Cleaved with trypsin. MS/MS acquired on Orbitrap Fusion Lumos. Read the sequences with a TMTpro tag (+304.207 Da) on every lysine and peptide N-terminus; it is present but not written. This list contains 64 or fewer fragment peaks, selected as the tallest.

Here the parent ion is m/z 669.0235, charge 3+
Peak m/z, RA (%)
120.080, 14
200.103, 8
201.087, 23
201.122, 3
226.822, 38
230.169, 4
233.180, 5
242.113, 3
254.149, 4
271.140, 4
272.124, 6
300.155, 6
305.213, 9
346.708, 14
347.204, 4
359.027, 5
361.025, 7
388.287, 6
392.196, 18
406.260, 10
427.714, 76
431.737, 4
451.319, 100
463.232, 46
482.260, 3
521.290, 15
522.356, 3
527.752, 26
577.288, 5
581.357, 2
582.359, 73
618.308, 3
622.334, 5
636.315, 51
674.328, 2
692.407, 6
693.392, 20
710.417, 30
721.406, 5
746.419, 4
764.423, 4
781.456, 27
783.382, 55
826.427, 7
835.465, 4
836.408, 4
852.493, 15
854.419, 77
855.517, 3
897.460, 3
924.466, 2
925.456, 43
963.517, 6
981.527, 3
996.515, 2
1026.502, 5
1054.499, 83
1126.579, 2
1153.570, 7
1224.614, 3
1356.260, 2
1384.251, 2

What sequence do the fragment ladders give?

The 3+ precursor at m/z 669.0235 corresponds to a neutral mass of 2004.049 Da.

Series: y; read from: C-terminus; start: water plus a proton (19.018):
y1 451.319: +432.301 = K(+304.21)
y2 582.359: +131.040 = M
y3 710.417: +128.058 = Q
y4 781.456: +71.039 = A
y5 852.493: +71.037 = A
The last y ion falls 1152.56 short of MH+, which corresponds to an open gap

b-ion series, N-terminus onward, starting at 1.007 (a proton):
b1 406.260: +405.253 = T with the terminal +304.21
b2 521.290: +115.030 = tentatively D
b3 636.315: +115.025 = D
b4 783.382: +147.067 = F
b5 854.419: +71.037 = A
b6 925.456: +71.037 = A
b7 1054.499: +129.043 = E
b8 1153.570: +99.071 = V
b9 1224.614: +71.044 = A

These steps get as far as T{115.030}DFAAEVAAQMK, leaving the gaps open.

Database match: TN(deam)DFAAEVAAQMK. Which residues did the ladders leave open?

115.030: N(deam), 115.027 by calculation
Calculated mass 2004.048 Da; observed 2004.049 Da.

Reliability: 99%
Marked peaks: y1 451.319, y2 582.359, y3 710.417, y4 781.456, y5 852.493, b1 406.260, b2 521.290, b3 636.315, b4 783.382, b5 854.419, b6 925.456, b7 1054.499, b8 1153.570, b9 1224.614, y3-H2O 692.407, y3-NH3 693.392, y4-NH3 764.423, y5-NH3 835.465, b3-H2O 618.308, b5-H2O 836.408, a5 826.427, a6 897.460, a7 1026.502, internal AQ 200.103, internal AE 201.087, internal AAQ 271.140, internal AAE 272.124, internal AEV 300.155, imm(F) 120.080, intact tag 305.213